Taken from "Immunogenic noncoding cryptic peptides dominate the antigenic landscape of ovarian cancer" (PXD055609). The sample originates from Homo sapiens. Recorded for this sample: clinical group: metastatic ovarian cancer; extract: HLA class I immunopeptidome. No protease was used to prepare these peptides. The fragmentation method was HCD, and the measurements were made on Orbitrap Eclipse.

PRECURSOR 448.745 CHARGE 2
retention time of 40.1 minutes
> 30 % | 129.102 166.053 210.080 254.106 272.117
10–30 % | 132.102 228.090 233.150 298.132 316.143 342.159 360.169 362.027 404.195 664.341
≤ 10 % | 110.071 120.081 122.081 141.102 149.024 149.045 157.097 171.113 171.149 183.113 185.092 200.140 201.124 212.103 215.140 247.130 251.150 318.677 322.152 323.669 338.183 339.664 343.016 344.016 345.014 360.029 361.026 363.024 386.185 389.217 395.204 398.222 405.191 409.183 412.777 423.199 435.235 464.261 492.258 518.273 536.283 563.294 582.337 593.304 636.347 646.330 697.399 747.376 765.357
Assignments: 132.102 (y(1)), 233.150 (y(2)), 398.222 (y(8)^2), 423.199 (b(4)), 212.103 (b(4)^2), 536.283 (b(5)), 593.304 (b(6)), 664.341 (b(7)), 215.140 (y(2)-H2O), 389.217 (y(8)-H2O^2), 405.191 (b(4)-H2O), 518.273 (b(5)-H2O), 646.330 (b(7)-H2O), 323.669 (b(7)-H2O^2), 747.376 (b(8)-H2O), 171.113 (a(2)), 395.204 (a(4)), 636.347 (a(7)), 110.071 (H immonium)
Best candidate: TPSHLGATL, probable, 90%
Elemental formula: C39H65N11O13
Monoisotopic mass: 895.4763 Da
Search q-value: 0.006
Protein match: SHC-transforming protein 1 (SHC1, P29353)
Location: 386-394
Protein's organism: Homo sapiens
Precursor neutral mass: 895.475 Da